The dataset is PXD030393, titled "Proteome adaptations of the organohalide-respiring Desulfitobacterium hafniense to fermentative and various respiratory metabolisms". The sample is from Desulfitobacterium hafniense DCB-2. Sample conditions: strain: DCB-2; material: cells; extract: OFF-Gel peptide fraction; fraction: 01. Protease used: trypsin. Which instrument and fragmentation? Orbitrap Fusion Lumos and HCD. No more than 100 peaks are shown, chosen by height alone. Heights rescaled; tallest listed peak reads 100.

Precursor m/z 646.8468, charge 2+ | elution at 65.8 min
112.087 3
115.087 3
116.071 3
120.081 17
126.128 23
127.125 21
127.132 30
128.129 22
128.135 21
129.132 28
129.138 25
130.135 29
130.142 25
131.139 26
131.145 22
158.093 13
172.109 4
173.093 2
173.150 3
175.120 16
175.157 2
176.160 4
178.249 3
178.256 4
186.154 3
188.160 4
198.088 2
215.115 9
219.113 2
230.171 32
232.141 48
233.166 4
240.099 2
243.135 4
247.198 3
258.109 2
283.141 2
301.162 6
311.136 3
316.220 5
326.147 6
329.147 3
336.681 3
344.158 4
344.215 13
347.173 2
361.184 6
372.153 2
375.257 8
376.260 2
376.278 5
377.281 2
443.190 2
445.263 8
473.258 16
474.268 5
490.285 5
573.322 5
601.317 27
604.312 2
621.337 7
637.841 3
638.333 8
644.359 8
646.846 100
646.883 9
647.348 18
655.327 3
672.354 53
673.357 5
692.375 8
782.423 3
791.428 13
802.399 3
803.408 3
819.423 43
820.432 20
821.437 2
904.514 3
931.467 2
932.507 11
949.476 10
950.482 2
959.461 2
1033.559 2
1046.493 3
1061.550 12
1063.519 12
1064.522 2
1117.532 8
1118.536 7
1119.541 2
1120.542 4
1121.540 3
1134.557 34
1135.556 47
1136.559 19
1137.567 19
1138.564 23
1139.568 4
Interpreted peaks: y1+ (175.120), y2+ (232.141), y3+ (361.184), y4+ (474.268), y5+ (621.337), y6+ (692.375), y8+ (949.476), b1+ (344.215), b2+ (473.258), b3+ (601.317), b4+ (672.354), b5+ (819.423), b6+ (932.507), b7+ (1061.550), y1-NH3+ (158.093), y2-NH3+ (215.115), y3-NH3+ (344.158), y5-NH3+ (604.312), y7-NH3+ (803.408), y8-H2O+ (931.467), b4-NH3+ (655.327), b5-NH3+ (802.399), a1+ (316.220), a2+ (445.263), a3+ (573.322), a4+ (644.359), a5+ (791.428), a6+ (904.514), a7+ (1033.559), p-H2O++ (637.841), p-NH3++ (638.333), p++ (646.846), int AF (219.113), int EQ-H2O (240.099), int IE (243.135), int EQ (258.109), int EQA-H2O (311.136), int EQA (329.147), int QAF (347.173), immonium R-NH3 (112.087), immonium F (120.081), tag ion (230.171), reporter ion (126.128), reporter ion (127.125), reporter ion (127.132), reporter ion (128.129), reporter ion (128.135), reporter ion (129.132), reporter ion (129.138), reporter ion (130.135), reporter ion (130.142), reporter ion (131.139), reporter ion (131.145), p++ isotope (647.348), b4+ isotope (673.357), b5+ isotope (820.432), b5+ 2nd isotope (821.437), y8+ isotope (950.482)
Potential peptides: {"[TMT6plex]-NEQAFIEGR": "99%"}
Modified residues: a TMT 6/10/11-plex tag on the N-terminus
Formula: C53[13C]4H90N15[15N]O18
Precursor error: +5.2 ppm